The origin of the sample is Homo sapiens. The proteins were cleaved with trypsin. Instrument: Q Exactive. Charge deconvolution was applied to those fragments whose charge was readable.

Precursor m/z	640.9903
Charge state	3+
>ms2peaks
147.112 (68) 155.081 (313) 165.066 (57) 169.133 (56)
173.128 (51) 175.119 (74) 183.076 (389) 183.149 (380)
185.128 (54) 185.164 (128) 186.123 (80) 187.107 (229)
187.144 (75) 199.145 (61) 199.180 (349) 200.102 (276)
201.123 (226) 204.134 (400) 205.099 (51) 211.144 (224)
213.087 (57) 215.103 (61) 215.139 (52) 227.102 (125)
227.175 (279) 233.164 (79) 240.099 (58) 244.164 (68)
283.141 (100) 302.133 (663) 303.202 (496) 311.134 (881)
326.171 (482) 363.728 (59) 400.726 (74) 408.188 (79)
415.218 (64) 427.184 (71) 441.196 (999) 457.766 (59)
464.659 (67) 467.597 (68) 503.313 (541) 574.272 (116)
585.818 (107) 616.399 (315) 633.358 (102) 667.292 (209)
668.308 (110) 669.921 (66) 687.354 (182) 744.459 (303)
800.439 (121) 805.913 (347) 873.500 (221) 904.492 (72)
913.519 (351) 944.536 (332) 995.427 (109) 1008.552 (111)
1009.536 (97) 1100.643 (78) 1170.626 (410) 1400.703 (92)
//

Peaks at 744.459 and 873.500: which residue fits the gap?
Delta = 129.041; match: glutamate (E) (residue mass 129.043).

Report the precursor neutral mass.
Result 1919.949 Da; calc: (m/z − 1.00728) × 3.

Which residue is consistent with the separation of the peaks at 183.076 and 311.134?
They sit 128.058 apart, and that matches glutamine (Q) (residue mass 128.059).

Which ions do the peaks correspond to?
{"147.112": "y1+ +K", "204.134": "y2+ +G", "303.202": "y3+ +V", "503.313": "y5+ +TV", "616.399": "y6+ +L", "744.459": "y7+ +Q", "873.500": "y8+ +E", "944.536": "y9+ +A", "1170.626": "y11+ +PE", "585.818": "y11++", "1400.703": "y13+ +DD", "805.913": "y15++ +PL", "183.076": "b2+ +(-17.03)-QA", "311.134": "b3+ +Q", "408.188": "b4+ +P", "186.123": "y2-H2O+", "187.107": "y2-NH3+", "363.728": "y7-H2O++", "165.066": "b2-H2O+", "155.081": "a2+", "283.141": "a3+", "173.128": "int. TV-CO", "183.149": "int. PL-CO", "187.144": "int. LT-CO", "199.145": "int. VV", "200.102": "int. AQ", "201.123": "int. TV", "211.144": "int. PL", "213.087": "int. DP", "215.139": "int. LT", "227.102": "int. PE", "326.171": "int. PLD", "427.184": "int. PEAE", "441.196": "int. PLDD", "667.292": "int. PLDDPE"}

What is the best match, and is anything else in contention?
(-17.03)-QAQPLDDPEAEQLTVVGK, 0.99

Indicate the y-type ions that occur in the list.
y1, y2, y3, y5, y6, y7, y8, y9, y11, y13 and y15.

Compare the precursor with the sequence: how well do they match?
The expected m/z is 640.9898, making the error +0.7 ppm.

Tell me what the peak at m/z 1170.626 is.
The m/z 1170.626 peak is y11+, meaning the last 11 residues (PEAEQLTVVGK), charge 1+.

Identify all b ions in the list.
b2, b3 and b4.